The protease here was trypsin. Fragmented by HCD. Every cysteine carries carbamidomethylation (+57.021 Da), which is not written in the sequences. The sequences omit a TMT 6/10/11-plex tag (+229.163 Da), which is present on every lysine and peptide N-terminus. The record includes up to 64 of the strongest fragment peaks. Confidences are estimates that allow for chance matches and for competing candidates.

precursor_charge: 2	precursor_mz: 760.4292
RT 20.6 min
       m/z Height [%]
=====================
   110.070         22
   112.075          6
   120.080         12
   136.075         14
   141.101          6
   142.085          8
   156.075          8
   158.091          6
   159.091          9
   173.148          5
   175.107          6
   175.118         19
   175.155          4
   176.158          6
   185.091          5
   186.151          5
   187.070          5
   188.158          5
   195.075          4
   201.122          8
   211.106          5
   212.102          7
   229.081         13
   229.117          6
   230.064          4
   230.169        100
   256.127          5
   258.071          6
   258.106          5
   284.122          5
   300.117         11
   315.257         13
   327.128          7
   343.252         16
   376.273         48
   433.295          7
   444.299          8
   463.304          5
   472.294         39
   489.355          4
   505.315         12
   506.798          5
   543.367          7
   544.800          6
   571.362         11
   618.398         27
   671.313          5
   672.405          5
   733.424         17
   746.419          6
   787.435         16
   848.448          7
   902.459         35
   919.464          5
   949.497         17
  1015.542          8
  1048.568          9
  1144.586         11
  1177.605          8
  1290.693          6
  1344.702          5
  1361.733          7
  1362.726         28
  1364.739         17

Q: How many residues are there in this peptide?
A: 9 residues.

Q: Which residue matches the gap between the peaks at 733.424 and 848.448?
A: Spacing 115.024 -> aspartate (D), residue mass 115.027.

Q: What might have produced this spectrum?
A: LEVTDDLEK (prob. 99%)

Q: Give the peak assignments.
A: 230.169 is whole tag, 376.273 is y1, 472.294 is b2, 902.459 is b6, 618.398 is y3, 733.424 is y4, 949.497 is y6, 343.252 is b1, 787.435 is b5, 315.257 is a1, 505.315 is y2, 571.362 is b3, 1144.586 is b8, 1048.568 is y7, 201.122 is int VT, 1177.605 is y8, 444.299 is a2, 1015.542 is b7, 543.367 is a3, 848.448 is y5, 229.117 is int EV, 672.405 is b4, 211.106 is int EV-18

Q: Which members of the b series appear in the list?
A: b1, b2, b3, b4, b5, b6, b7 and b8.

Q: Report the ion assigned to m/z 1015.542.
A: m/z 1015.542 is identified as b7, representing the first 7 residues (LEVTDDL), charge 1+.